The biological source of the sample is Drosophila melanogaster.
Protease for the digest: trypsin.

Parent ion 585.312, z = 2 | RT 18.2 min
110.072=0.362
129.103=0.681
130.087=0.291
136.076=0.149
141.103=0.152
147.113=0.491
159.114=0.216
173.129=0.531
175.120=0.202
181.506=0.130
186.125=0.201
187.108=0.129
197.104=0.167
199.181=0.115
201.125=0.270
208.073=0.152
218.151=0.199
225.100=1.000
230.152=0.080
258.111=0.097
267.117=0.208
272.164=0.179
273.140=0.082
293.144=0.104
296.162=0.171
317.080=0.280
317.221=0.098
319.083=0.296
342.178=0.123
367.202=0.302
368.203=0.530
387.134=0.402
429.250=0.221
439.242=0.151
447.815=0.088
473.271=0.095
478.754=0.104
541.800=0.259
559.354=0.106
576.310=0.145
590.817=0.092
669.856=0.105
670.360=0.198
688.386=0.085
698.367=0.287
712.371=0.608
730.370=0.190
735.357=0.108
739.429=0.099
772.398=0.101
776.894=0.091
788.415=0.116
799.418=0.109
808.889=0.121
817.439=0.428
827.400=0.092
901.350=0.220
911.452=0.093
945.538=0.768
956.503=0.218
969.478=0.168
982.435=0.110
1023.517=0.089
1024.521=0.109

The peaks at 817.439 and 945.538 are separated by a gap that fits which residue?
Peak-to-peak difference 128.099; matches lysine (K), residue mass 128.095.

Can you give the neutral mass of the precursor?
1168.609 Da, calculated as (m/z − 1.00728) × 2.

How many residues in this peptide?
10 residues in total.

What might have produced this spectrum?
SHKEELEGLK
Assignment confidence: near certain

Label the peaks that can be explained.
b2 at 225.100 | y8 at 945.538 | y1-18 at 129.103 | y1 at 147.113 | y7 at 817.439 | imm(H) at 110.072 | y1-17 at 130.087 | y9^2+ at 541.800 | a2 at 197.104 | p-18^2+ at 576.310 | y7-18 at 799.418 | b9 iso1 at 1024.521 | y5 at 559.354 | y3 at 317.221 | y8^2+ at 473.271 | b9 at 1023.517 | y6 at 688.386